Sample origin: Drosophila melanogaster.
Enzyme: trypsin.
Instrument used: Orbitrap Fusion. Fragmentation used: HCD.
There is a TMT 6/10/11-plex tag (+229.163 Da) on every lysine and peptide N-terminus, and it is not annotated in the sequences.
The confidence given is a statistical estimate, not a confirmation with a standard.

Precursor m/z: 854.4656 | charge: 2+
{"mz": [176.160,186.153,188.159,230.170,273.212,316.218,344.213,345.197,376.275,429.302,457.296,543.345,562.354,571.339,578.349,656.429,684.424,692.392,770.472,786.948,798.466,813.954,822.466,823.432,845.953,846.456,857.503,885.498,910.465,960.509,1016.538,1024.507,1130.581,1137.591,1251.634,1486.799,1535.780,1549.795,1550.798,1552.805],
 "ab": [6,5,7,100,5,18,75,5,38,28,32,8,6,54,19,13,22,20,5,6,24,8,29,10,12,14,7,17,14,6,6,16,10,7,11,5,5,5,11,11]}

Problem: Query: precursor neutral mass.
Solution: M = (m/z − 1.00728) × 2 = 1706.917 Da.

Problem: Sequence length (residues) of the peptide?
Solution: Peptide length = 10 residues.

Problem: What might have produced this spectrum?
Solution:
1. NINLNSMNW[+15.9949]K | secure

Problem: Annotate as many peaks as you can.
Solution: 230.170: whole tag; 316.218: a(1)+; 344.213: b(1)+; 376.275: y(1)+; 429.302: a(2)+; 457.296: b(2)+; 543.345: a(3)+; 571.339: b(3)+; 578.349: y(2)+; 656.429: a(4)+; 684.424: b(4)+; 692.392: y(3)+; 770.472: a(5)+; 798.466: b(5)+; 823.432: y(4)+; 845.953: p-NH3++; 846.456: p-NH3++ isotope; 857.503: a(6)+; 885.498: b(6)+; 910.465: y(5)+; 1016.538: b(7)+; 1024.507: y(6)+; 1130.581: b(8)+; 1137.591: y(7)+; 1251.634: y(8)+